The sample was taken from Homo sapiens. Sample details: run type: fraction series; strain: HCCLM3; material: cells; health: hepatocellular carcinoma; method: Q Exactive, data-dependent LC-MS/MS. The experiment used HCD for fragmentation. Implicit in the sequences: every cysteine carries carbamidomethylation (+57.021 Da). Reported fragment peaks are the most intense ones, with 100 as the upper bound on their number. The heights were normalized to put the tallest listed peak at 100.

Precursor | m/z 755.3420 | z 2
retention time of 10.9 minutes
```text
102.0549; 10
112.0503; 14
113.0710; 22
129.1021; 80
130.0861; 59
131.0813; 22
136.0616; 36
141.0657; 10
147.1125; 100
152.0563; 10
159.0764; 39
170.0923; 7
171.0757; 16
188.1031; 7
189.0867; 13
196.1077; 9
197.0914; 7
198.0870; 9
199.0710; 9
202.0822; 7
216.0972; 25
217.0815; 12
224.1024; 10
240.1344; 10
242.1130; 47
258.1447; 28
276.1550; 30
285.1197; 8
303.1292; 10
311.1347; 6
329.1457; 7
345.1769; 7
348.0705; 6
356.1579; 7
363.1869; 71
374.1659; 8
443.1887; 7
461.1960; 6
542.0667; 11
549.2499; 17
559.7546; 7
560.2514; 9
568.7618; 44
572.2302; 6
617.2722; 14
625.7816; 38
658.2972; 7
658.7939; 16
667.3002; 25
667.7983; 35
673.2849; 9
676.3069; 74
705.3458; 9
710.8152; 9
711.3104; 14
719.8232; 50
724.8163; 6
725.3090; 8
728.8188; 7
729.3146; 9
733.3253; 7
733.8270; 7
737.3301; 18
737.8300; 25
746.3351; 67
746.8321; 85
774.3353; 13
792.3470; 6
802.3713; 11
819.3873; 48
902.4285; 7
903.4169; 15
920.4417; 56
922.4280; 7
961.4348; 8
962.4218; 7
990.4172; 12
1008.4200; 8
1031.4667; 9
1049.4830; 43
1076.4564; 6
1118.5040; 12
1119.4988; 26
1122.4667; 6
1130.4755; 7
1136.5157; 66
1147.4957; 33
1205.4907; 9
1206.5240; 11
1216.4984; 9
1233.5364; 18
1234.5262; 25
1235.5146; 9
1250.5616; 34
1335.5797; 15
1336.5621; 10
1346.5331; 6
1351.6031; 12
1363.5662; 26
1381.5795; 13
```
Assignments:
147.1125	y_1 +K
276.1550	y_2 +E
363.1869	y_3 +S
549.2499	y_5 +GE
705.3458	y_6 +R
819.3873	y_7 +N
920.4417	y_8 +T
1049.4830	y_9 +E
1136.5157	y_10 +S
568.7618	y_10²⁺
1250.5616	y_11 +N
625.7816	y_11²⁺
1351.6031	y_12 +T
676.3069	y_12²⁺
719.8232	y_13²⁺ +S
159.0764	b_2 +AS
374.1659	b_4 +TN
461.1960	b_5 +S
961.4348	b_9
1147.4957	b_11 +GE
1234.5262	b_12 +S
1363.5662	b_13 +E
129.1021	y_1-H2O
130.0861	y_1-NH3
258.1447	y_2-H2O
345.1769	y_3-H2O
802.3713	y_7-NH3
902.4285	y_8-H2O
903.4169	y_8-NH3
1031.4667	y_9-H2O
1118.5040	y_10-H2O
1119.4988	y_10-NH3
559.7546	y_10-H2O²⁺
560.2514	y_10-NH3²⁺
1233.5364	y_11-NH3
617.2722	y_11-NH3²⁺
667.3002	y_12-H2O²⁺
667.7983	y_12-NH3²⁺
710.8152	y_13-H2O²⁺
711.3104	y_13-NH3²⁺
141.0657	b_2-H2O
242.1130	b_3-H2O
356.1579	b_4-H2O
443.1887	b_5-H2O
572.2302	b_6-H2O
1130.4755	b_11-NH3
1346.5331	b_13-NH3
131.0813	a_2
1335.5797	a_13
746.3351	precursor-H2O²⁺
746.8321	precursor-NH3²⁺
171.0757	ST-H2O internal
188.1031	TN-CO internal
189.0867	ST internal
198.0870	TN-H2O internal
199.0710	SE-H2O internal
202.0822	NS internal
216.0972	TN internal
217.0815	SE internal
285.1197	STN-H2O internal
303.1292	STN internal
102.0549	imm(E)
ID: ASTNSETNRGESEK 0.99
Error: -0.6 ppm
Explained intensity: 80%
Protein's organism: Homo sapiens
Measured neutral mass: 1508.669 Da
Residues the ladder does not order: G10-E11